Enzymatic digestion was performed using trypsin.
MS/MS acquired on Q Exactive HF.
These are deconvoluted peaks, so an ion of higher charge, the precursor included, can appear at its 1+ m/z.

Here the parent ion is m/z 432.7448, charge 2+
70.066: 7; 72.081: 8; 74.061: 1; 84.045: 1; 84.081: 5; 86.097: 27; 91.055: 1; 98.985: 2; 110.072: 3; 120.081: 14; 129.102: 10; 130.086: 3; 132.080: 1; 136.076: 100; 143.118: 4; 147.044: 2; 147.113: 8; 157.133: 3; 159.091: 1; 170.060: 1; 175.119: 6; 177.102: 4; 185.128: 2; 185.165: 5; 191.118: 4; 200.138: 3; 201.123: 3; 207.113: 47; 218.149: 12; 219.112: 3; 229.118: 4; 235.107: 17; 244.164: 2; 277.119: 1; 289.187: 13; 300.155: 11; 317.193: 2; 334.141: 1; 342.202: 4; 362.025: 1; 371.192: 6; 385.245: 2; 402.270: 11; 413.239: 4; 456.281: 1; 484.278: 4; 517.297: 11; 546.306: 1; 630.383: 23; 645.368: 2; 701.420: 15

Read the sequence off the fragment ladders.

The 2+ precursor ion, m/z 432.7448, has neutral mass 863.475 Da.

For the y series, read from the C-terminus and start from water plus a proton (19.018):
y1 147.113: +128.095 = K
y2 218.149: +71.036 = A
y3 289.187: +71.038 = A
y4 402.270: +113.083 = L/I
y5 517.297: +115.027 = D
y6 630.383: +113.086 = L/I
y7 701.420: +71.037 = A
How far from the last y ion to MH+? 163.06 = Y

Spectrum assigned to YALDIAAK (calc. 863.475 Da). Telling L from I takes more than these masses.

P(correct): 99%
Fragment assignments:
mz,ion
147.113,y1
218.149,y2
289.187,y3
402.270,y4
517.297,y5
630.383,y6
701.420,y7
235.107,b2
129.102,y1-H2O
130.086,y1-NH3
200.138,y2-H2O
201.123,y2-NH3
385.245,y4-NH3
207.113,a2
157.133,internal-AL-CO
185.128,internal-AL
229.118,internal-LD
300.155,internal-ALD
342.202,internal-LDI
371.192,internal-DIAA
413.239,internal-ALDI
84.081,K-NH3 immonium
86.097,L/I immonium
136.076,Y immonium